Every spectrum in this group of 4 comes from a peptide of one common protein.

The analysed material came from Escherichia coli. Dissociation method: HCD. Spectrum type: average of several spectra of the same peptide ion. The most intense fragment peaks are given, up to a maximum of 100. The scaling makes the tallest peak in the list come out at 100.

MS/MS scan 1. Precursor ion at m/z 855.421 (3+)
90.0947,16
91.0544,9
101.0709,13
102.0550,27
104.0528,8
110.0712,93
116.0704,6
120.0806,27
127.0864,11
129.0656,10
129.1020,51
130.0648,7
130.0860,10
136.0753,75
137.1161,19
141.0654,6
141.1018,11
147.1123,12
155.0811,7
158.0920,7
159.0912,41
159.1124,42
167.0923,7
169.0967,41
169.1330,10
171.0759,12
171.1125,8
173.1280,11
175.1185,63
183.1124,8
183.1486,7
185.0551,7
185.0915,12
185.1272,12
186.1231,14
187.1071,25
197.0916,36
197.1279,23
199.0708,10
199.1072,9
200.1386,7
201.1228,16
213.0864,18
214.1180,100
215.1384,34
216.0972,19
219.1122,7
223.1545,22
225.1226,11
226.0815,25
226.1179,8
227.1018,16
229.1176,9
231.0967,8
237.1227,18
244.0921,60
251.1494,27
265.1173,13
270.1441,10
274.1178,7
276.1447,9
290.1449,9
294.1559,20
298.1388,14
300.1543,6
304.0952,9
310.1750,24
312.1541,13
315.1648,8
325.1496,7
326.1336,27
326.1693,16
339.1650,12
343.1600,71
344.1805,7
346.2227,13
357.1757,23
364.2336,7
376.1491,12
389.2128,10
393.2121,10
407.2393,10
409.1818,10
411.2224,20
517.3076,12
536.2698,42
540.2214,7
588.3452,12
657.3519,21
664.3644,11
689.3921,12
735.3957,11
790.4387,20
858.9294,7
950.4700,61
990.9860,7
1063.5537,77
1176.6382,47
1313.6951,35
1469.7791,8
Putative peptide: VNEIETYMDGVHLIC(cam)TTAKVDR
Confidence in the match: near certain
Peak labels: immonium E at 102.0550, immonium M at 104.0528, immonium H at 110.0712, immonium Y at 136.0753, y1-NH3 at 158.0920, y1 at 175.1185, a2 at 186.1231, b2-NH3 at 197.0916, int. AK at 200.1386, int. ET-H2O at 213.0864, b2 at 214.1180, int. NE-CO at 216.0972, int. HL-CO at 223.1545, int. NE-H2O at 226.0815, int. ET at 231.0967, int. TY-CO at 237.1227, int. NE at 244.0921, int. HL at 251.1494, int. TY at 265.1173, int. IC(cam) at 274.1178, y2 at 290.1449, int. GVH at 294.1559, int. MDG at 304.0952, a3 at 315.1648, b3-H2O at 325.1496, b3-NH3 at 326.1336, int. IET-H2O at 326.1693, int. NEI-H2O at 339.1650, b3 at 343.1600, int. IET at 344.1805, int. NEI at 357.1757, int. HLI at 364.2336, y3 at 389.2128, int. GVHL at 407.2393, int. DGVH at 409.1818, y4 at 517.3076, y5 at 588.3452, y11++ at 657.3519, y6 at 689.3921, y13++ at 735.3957, y7 at 790.4387, y8 at 950.4700, y9 at 1063.5537, y10 at 1176.6382, y11 at 1313.6951, y13 at 1469.7791

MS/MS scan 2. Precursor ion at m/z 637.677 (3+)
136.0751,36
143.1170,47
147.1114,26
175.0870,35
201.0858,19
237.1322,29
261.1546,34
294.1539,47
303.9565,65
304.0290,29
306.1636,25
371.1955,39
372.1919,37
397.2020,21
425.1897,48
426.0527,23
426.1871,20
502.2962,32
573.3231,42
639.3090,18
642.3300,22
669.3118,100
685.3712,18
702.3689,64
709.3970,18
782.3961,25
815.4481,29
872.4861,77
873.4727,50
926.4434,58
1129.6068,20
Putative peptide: VHGMPFISGIGIEALQNK
Confidence in the match: near certain
Peak labels: y1 at 147.1114, int. EA at 201.0858, b2 at 237.1322, y2 at 261.1546, b3 at 294.1539, y3-H2O at 371.1955, y3-NH3 at 372.1919, a4 at 397.2020, b4 at 425.1897, b4 isotope at 426.1871, y4 at 502.2962, y5 at 573.3231, b6 at 669.3118, y6 at 702.3689, b7 at 782.3961, y7 at 815.4481, y8 at 872.4861, b9 at 926.4434, y11 at 1129.6068

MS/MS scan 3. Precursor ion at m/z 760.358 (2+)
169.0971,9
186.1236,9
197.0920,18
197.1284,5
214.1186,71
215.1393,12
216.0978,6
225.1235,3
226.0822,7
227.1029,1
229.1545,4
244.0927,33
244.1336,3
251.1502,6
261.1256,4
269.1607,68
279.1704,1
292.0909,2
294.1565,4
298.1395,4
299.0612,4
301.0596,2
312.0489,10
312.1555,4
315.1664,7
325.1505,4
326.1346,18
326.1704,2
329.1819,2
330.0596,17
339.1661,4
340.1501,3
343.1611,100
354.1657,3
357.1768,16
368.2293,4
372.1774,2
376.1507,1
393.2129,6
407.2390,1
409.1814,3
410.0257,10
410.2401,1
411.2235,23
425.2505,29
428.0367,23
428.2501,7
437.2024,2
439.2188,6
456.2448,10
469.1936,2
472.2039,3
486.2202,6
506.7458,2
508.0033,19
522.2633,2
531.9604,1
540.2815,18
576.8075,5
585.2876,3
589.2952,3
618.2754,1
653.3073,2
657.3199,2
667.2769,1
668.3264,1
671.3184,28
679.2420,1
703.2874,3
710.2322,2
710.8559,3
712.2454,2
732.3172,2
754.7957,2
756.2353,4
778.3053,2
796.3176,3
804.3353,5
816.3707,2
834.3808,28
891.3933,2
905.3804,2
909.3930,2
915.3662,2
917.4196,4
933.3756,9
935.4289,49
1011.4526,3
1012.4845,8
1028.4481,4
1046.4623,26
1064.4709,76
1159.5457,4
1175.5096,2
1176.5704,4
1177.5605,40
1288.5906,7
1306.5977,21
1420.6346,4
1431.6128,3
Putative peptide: VNEIETYMDGVHL
Confidence in the match: near certain
Peak labels: a2 at 186.1236, b2-NH3 at 197.0920, b2 at 214.1186, int. NE-CO at 216.0978, int. NE-H2O at 226.0822, int. NE at 244.0927, y2-H2O at 251.1502, y2 at 269.1607, int. GVH at 294.1565, a3 at 315.1664, b3-H2O at 325.1505, b3-NH3 at 326.1346, int. NEI-H2O at 339.1661, b3 at 343.1611, int. EIE-H2O at 354.1657, int. NEI at 357.1768, y3 at 368.2293, int. EIE at 372.1774, y4-H2O at 407.2390, int. DGVH at 409.1814, y4 at 425.2505, a4 at 428.2501, b4-NH3 at 439.2188, b4 at 456.2448, int. NEIE at 486.2202, y5-H2O at 522.2633, y5 at 540.2815, b5 at 585.2876, y6-H2O at 653.3073, b6-H2O at 668.3264, y6 at 671.3184, y7-H2O at 816.3707, y7 at 834.3808, y8-H2O at 917.4196, y8 at 935.4289, y9-H2O at 1046.4623, y9 at 1064.4709, y10-H2O at 1159.5457, y10 at 1177.5605, y11-H2O at 1288.5906, y11 at 1306.5977, y12 at 1420.6346

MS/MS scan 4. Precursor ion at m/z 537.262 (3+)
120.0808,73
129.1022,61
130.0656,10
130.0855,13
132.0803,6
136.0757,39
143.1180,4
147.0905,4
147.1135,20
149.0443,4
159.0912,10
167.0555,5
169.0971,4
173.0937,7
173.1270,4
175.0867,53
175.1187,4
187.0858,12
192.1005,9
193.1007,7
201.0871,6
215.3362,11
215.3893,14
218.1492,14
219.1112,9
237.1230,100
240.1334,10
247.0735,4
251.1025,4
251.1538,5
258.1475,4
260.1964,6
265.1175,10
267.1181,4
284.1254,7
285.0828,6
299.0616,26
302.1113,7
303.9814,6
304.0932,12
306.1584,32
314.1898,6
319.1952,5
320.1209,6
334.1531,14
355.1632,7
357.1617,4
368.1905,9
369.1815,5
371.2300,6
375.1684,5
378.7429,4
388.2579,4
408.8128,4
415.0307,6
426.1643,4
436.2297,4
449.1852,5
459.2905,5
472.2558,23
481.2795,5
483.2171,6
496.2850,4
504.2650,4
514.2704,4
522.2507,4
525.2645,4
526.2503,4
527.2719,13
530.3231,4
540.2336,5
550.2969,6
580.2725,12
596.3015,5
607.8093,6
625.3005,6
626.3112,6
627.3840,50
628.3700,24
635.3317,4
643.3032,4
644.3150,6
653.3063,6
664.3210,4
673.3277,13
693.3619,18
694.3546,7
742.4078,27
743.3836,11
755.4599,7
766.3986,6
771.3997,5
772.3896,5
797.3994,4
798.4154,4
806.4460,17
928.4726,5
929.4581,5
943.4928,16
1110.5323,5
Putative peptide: TYMDGVHLIC(cam)TTAK
Confidence in the match: near certain
Peak labels: y1-H2O at 129.1022, y1-NH3 at 130.0855, immonium Y at 136.0757, y1 at 147.1135, y2 at 218.1492, a2 at 237.1230, b2 at 265.1175, int. MDG at 304.0932, y3 at 319.1952, int. IC(cam)T-H2O at 357.1617, int. IC(cam)T at 375.1684, y8++ at 472.2558, y10++ at 550.2969, y5 at 580.2725, y11++ at 607.8093, y12-H2O++ at 664.3210, y12++ at 673.3277, y6 at 693.3619, y6 isotope at 694.3546, y7 at 806.4460, y8 at 943.4928

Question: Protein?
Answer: PTS system galactitol-specific EIIB component (gatB, P37188).

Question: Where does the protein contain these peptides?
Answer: VNEIETYMDGVHL (41-53), VNEIETYMDGVHLICTTAKVDR (41-62), TYMDGVHLICTTAK (46-59), VHGMPFISGIGIEALQNK (70-87).

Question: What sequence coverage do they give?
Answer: 40 of 94 residues covered (43%).